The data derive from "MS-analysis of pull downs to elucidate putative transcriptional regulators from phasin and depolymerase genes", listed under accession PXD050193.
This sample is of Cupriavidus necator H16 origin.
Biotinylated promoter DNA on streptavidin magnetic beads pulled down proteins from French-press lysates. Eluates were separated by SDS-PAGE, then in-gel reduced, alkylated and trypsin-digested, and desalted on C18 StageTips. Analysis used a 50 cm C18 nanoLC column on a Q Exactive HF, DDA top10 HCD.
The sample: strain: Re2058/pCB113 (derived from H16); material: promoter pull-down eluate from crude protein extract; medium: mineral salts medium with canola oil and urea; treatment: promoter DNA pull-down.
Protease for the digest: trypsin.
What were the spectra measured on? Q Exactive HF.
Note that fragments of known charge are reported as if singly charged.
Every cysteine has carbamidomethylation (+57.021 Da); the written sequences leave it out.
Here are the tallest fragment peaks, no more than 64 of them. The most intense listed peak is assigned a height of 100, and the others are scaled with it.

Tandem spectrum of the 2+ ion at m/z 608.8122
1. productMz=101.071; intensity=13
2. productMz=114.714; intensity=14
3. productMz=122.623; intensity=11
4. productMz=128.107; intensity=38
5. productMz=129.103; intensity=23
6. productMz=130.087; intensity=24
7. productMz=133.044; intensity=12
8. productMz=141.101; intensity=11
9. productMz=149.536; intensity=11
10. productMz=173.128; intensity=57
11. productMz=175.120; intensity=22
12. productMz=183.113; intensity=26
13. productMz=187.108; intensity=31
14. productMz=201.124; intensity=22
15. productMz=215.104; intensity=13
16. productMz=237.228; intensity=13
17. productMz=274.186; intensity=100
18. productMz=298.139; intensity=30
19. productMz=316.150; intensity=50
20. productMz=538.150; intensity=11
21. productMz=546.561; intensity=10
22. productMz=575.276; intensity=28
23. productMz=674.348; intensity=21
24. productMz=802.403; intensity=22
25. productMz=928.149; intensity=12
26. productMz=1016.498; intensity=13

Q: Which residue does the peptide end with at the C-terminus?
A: R (arginine).

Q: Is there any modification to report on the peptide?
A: None.

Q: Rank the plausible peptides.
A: VTDVQVGEDVR
Chance of being right: 99%

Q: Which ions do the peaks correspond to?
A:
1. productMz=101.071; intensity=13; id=immonium Q
2. productMz=114.714; intensity=14; id=none
3. productMz=122.623; intensity=11; id=none
4. productMz=128.107; intensity=38; id=none
5. productMz=129.103; intensity=23; id=none
6. productMz=130.087; intensity=24; id=none
7. productMz=133.044; intensity=12; id=none
8. productMz=141.101; intensity=11; id=none
9. productMz=149.536; intensity=11; id=none
10. productMz=173.128; intensity=57; id=a2
11. productMz=175.120; intensity=22; id=y1
12. productMz=183.113; intensity=26; id=b2-18
13. productMz=187.108; intensity=31; id=DV-28 internal
14. productMz=201.124; intensity=22; id=b2
15. productMz=215.104; intensity=13; id=DV internal
16. productMz=237.228; intensity=13; id=none
17. productMz=274.186; intensity=100; id=y2
18. productMz=298.139; intensity=30; id=b3-18
19. productMz=316.150; intensity=50; id=b3
20. productMz=538.150; intensity=11; id=none
21. productMz=546.561; intensity=10; id=none
22. productMz=575.276; intensity=28; id=y5
23. productMz=674.348; intensity=21; id=y6
24. productMz=802.403; intensity=22; id=y7
25. productMz=928.149; intensity=12; id=none
26. productMz=1016.498; intensity=13; id=y9

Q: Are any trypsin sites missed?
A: It has none.

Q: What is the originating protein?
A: DUF5666 domain-containing protein (H16_A2157, Q0K9R7), residues 67 to 77.